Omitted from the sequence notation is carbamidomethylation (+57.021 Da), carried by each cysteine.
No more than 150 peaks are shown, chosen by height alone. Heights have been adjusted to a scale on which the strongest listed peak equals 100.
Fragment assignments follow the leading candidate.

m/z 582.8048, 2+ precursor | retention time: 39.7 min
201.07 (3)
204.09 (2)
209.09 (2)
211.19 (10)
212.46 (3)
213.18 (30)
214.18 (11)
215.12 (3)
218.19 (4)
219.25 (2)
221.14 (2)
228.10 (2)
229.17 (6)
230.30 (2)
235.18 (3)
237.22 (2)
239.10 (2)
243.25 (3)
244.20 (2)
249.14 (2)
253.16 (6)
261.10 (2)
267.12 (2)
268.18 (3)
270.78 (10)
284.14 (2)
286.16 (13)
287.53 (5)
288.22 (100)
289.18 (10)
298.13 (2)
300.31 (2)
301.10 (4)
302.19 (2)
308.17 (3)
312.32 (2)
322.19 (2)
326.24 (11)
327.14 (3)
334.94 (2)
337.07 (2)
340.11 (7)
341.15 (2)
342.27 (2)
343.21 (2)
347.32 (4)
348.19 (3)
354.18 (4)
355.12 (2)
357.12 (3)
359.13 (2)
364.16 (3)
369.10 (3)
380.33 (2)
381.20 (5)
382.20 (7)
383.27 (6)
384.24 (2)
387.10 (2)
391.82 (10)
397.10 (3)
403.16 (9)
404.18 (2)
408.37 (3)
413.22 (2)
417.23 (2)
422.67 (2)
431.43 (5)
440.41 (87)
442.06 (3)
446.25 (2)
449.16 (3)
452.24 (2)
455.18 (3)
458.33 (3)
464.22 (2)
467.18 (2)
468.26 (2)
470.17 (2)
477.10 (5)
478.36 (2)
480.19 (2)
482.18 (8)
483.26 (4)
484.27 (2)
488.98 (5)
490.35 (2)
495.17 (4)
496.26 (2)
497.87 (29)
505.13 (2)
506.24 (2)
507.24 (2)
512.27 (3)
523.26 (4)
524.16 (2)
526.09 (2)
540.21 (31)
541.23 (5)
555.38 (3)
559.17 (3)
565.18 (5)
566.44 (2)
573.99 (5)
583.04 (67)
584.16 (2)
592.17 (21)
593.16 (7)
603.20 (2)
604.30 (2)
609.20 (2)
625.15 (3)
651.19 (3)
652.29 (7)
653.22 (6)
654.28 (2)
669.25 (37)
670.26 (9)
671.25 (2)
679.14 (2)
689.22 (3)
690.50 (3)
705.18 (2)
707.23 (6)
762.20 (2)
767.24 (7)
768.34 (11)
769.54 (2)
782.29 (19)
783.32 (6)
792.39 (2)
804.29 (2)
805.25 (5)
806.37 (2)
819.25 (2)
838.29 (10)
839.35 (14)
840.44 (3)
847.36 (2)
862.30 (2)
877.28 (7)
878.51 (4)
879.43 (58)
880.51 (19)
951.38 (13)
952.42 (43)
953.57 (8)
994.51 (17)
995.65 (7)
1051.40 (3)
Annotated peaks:
288.22: y2 +IR
403.16: y3 +D
540.21: y4 +H
669.25: y5 +E
782.29: y6 +L
391.82: y6^2+
879.43: y7 +P
440.41: y7^2+
994.51: y8 +D
497.87: y8^2+
286.16: b3 +GID
877.28: b8
523.26: y4-NH3
652.29: y5-NH3
326.24: y5-H2O^2+
268.18: b3-H2O
404.18: y3 13C
524.16: y4-NH3 13C
541.23: y4 13C
670.26: y5 13C
783.32: y6 13C
880.51: y7 13C
995.65: y8 13C
Interpretation: GIDPLEHDIR (99%)
Mass error: +1.3 ppm; Share of listed intensity explained: 46%; Backbone bonds with an ion: 7 of 9; Organism: Bacillus subtilis; Measured neutral mass: 1163.595 Da; Specificity: one end was not made by the enzyme; Order taken from the database: G1-I2, I9-R10

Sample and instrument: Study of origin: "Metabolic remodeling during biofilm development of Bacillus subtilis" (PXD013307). Species of origin: Bacillus subtilis subsp. subtilis NCIB 3610 = ATCC 6051 = DSM 10. Sample details: strain: NCIB 3610; material: pellicle biofilm cells; time: 32 h. The peptides come from proteins digested with trypsin. The spectra were recorded with HCD fragmentation. Low-resolution MS/MS; allow 0.5 m/z on fragment masses.